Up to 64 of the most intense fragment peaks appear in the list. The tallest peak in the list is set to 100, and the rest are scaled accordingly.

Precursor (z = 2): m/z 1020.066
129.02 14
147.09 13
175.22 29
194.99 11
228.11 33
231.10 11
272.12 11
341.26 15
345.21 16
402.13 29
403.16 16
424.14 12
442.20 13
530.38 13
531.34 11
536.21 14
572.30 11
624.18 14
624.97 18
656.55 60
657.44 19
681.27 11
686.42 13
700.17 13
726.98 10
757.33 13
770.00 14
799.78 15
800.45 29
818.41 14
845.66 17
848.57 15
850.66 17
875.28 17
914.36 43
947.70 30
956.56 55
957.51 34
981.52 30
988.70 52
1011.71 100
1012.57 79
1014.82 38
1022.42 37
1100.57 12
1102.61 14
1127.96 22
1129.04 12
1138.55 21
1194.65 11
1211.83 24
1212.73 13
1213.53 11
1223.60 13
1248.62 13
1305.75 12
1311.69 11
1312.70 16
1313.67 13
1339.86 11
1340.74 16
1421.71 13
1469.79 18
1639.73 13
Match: LNITEEQQAVLNRKGPTK [0.99]
Mods: none; Theoretical neutral mass: 2038.1171 Da; Share of listed intensity explained: 33%; Organism: Mus musculus; Observed mass: 2038.117 Da
Marked peaks:
129.02 14 y1-H2O
147.09 13 y1
175.22 29 ?
194.99 11 ?
228.11 33 b2
231.10 11 y2-NH3
272.12 11 ?
341.26 15 b3
345.21 16 y3
402.13 29 y4
403.16 16 ?
424.14 12 b4-H2O
442.20 13 b4
530.38 13 y5
531.34 11 ?
536.21 14 ?
572.30 11 ?
624.18 14 ?
624.97 18 ?
656.55 60 ?
657.44 19 ?
681.27 11 ?
686.42 13 y6
700.17 13 b6
726.98 10 ?
757.33 13 ?
770.00 14 ?
799.78 15 ?
800.45 29 y7
818.41 14 ?
845.66 17 ?
848.57 15 ?
850.66 17 ?
875.28 17 ?
914.36 43 ?
947.70 30 ?
956.56 55 b8
957.51 34 b8 iso1
981.52 30 ?
988.70 52 ?
1011.71 100 ?
1012.57 79 y9
1014.82 38 ?
1022.42 37 ?
1100.57 12 ?
1102.61 14 ?
1127.96 22 ?
1129.04 12 ?
1138.55 21 ?
1194.65 11 y11-NH3
1211.83 24 y11
1212.73 13 y11 iso1
1213.53 11 ?
1223.60 13 ?
1248.62 13 ?
1305.75 12 ?
1311.69 11 ?
1312.70 16 ?
1313.67 13 ?
1339.86 11 y12
1340.74 16 ?
1421.71 13 ?
1469.79 18 ?
1639.73 13 ?

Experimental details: Sample organism: Mus musculus. The sample: strain: Swiss; material: embryonic cerebral cortex lysate; time: embryonic day 13.5; extract: Strep-Tactin pull-down, on-bead tryptic digest. Peptides were generated by digestion with trypsin. MS instrument: Orbitrap Fusion | fragmentation: HCD. Low-resolution MS/MS; allow 0.5 m/z on fragment masses.